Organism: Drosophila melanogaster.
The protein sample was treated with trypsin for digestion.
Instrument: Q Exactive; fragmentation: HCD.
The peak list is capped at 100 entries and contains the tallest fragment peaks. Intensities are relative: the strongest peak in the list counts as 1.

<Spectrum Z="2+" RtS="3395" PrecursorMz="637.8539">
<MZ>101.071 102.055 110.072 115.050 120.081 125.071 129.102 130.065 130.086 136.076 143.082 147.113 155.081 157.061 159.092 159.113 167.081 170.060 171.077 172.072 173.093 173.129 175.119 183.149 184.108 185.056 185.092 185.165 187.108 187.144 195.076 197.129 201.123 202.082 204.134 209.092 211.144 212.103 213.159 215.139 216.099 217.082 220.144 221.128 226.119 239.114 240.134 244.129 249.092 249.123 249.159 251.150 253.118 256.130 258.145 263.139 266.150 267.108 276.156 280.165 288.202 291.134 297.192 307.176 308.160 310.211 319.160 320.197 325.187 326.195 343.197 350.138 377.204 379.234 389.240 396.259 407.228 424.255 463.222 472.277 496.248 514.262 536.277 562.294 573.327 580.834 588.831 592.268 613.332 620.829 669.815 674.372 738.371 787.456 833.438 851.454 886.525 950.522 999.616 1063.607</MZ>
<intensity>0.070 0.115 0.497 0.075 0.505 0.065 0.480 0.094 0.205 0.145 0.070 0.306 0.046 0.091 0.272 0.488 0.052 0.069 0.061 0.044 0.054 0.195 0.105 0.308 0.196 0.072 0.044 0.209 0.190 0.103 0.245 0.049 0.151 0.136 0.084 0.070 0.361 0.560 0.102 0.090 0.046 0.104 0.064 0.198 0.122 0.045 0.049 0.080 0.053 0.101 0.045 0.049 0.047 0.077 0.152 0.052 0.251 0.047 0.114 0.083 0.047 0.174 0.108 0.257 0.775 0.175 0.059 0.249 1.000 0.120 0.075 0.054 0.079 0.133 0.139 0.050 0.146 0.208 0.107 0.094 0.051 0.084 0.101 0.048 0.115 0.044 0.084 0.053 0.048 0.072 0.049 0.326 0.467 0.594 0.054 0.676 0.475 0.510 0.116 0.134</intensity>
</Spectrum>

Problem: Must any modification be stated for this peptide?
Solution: Yes, it bears oxidation on M8.

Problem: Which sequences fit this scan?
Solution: NPLVITTM[Oxidation]LEK 99%

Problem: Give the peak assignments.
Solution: 102.055 (E immonium), 129.102 (y1-H2O), 130.086 (y1-NH3), 147.113 (y1), 184.108 (a2), 195.076 (b2-NH3), 212.103 (b2), 258.145 (y2-H2O), 276.156 (y2), 297.192 (a3), 307.176 (b3-H2O), 308.160 (b3-NH3), 310.211 (int. PLV), 325.187 (b3), 350.138 (int. TTM[Oxidation]), 389.240 (y3), 396.259 (a4), 407.228 (b4-NH3), 424.255 (b4), 463.222 (int. ITTM[Oxidation]), 472.277 (y4-CH4SO), 536.277 (y4), 573.327 (y5-CH4SO), 580.834 (y10^2+), 674.372 (y6-CH4SO), 738.371 (y6), 787.456 (y7-CH4SO), 833.438 (y7-H2O), 851.454 (y7), 886.525 (y8-CH4SO), 950.522 (y8), 1063.607 (y9)

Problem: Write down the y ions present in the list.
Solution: y1, y2, y3, y4, y6, y7, y8, y9 and y10.